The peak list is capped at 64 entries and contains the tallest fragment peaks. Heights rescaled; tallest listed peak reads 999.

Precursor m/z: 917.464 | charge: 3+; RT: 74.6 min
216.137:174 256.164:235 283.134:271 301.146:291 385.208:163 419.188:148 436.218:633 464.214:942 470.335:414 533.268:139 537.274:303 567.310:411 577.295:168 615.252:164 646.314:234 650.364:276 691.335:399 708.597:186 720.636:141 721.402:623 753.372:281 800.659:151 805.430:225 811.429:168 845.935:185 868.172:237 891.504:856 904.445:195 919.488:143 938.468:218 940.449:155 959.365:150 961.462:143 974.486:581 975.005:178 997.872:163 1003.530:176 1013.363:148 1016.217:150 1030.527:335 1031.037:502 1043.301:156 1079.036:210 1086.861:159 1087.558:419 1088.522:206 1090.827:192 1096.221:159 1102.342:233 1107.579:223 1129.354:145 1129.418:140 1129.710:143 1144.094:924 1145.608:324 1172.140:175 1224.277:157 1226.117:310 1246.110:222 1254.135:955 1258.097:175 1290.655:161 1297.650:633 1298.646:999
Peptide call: [+57.0215]-VSGYLNLAADLAHNFTDGLAIGASFR - 85%; or something unlisted - 15%
PTMs: carbamidomethylation on the N-terminus
Chemical formula: C123H188N34O38
Calculated mass: 2749.3824 Da
Matched intensity: 50%
Cleavages seen: 13 of 25
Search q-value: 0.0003
Protein: Zinc transporter SLC39A7 (SLC39A7, Q92504)
Position in protein: 317-342
Species: Homo sapiens
Stretches of unproven order: L7-A8, A9-A12, H13-F15, T16-D17, G18-L19, G22-R26
Ions assigned: 537.27: y5 | 650.36: y6 +I | 721.40: y7 +A | 891.50: y9 +GL | 1107.58: y11 +TD | 753.37: y14^2 +HNF | 938.47: y18^2 | 1030.53: y20^2 +LA | 1087.56: y21^2 +N | 1144.09: y22^2 +L | 1254.14: y24^2 +GY | 1297.65: y25^2 +S | 301.15: b3 +[+57.0215]-VSG | 464.21: b4 +Y | 577.30: b5 +L | 691.34: b6 +N | 1079.04: y21-NH3^2 | 216.14: a2 | 436.22: a4 | 256.16: int LAA | 1031.04: y20^2 13C

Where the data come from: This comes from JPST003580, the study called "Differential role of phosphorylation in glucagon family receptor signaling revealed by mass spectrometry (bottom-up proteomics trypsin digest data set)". Origin (species): Homo sapiens. Sample details: strain: FreeStyle 293-F; material: cells; treatment: vehicle (DMSO); time: 10 min. Protease: trypsin.